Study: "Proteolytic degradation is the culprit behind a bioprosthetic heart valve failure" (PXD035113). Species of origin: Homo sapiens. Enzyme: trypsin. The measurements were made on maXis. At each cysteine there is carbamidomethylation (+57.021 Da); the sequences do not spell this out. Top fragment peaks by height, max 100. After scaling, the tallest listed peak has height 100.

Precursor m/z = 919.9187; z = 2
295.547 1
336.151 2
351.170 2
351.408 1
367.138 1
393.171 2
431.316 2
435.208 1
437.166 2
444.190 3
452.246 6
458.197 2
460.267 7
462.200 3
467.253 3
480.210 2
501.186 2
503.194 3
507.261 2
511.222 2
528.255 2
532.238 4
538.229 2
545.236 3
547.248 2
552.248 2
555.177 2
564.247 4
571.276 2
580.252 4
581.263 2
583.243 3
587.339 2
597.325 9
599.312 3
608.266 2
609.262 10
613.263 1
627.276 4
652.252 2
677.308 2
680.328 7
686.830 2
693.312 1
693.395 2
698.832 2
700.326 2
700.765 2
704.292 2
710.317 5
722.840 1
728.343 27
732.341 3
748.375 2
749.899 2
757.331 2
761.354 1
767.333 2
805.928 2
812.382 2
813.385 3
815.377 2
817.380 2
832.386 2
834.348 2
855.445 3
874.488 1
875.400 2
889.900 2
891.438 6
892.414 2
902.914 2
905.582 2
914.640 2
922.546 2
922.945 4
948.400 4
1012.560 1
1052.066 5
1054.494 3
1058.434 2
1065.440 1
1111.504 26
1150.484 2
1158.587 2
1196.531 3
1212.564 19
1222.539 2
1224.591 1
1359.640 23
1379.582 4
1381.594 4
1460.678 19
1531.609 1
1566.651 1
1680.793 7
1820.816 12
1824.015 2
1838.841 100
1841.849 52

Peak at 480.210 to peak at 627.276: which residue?
Difference 147.066, in line with phenylalanine (F) (residue mass 147.068).

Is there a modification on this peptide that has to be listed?
None to report.

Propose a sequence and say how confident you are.
ASGYTFTGYYMHWVR
Match confidence: 99%

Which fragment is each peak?
460.267,y3
462.200,b5-H2O
480.210,b5
597.325,y4
609.262,b6-H2O
627.276,b6
680.328,y10^2
710.317,b7-H2O
767.333,b8-H2O
812.382,y12^2
832.386,y13-NH3^2
875.400,y14-H2O^2
891.438,y6
948.400,b9
1054.494,y7
1111.504,y8
1212.564,y9
1359.640,y10
1379.582,b12
1460.678,y11
1680.793,y13
1838.841,parent